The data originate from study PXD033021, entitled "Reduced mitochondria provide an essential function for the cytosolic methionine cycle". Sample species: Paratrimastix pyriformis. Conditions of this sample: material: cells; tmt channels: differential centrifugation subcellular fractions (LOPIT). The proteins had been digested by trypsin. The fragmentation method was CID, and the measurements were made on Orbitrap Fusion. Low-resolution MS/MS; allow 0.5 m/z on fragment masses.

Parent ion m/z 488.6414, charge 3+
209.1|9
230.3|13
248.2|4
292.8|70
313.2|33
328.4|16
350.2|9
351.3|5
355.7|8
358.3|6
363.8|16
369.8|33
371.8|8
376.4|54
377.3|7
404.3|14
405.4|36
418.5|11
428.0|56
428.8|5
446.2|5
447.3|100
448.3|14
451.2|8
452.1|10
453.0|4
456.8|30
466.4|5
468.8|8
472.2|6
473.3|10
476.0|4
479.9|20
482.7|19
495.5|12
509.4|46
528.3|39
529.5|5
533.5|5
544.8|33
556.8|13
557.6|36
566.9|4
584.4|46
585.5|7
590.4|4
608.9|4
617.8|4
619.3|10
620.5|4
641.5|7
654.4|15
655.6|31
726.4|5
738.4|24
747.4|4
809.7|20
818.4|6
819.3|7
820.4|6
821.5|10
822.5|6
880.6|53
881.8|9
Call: [TMT6plex]-AVGAPIAAHAK[TMT6plex] (almost certain)
Mods: a TMT 6/10/11-plex tag on the N-terminus and a TMT 6/10/11-plex tag on K11
Precursor mass error: -0.1 ppm
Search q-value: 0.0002
Protein's organism: Paratrimastix pyriformis
Residues whose order the peaks leave open: A1-A4, P5-I6
Marked peaks: y2 at 447.3, y3++ at 292.8, y1 at 376.4, b8 at 880.6, y3 at 584.4, b9++ at 509.4, b4 at 528.3, b7++ at 405.4, b5++ or y7+++ at 313.2, b10++ at 544.8, b6++ at 369.8, y4 at 655.6, b6 at 738.4, b7 at 809.7, p-H2O+++ at 482.7, y4++ at 328.4, y5++ at 363.8, y2 isotope at 448.3, b8 isotope at 881.8, y7++ at 468.8, y3 isotope at 585.5, y1 isotope at 377.3, y1-H2O at 358.3, y5 at 726.4, b4 isotope at 529.5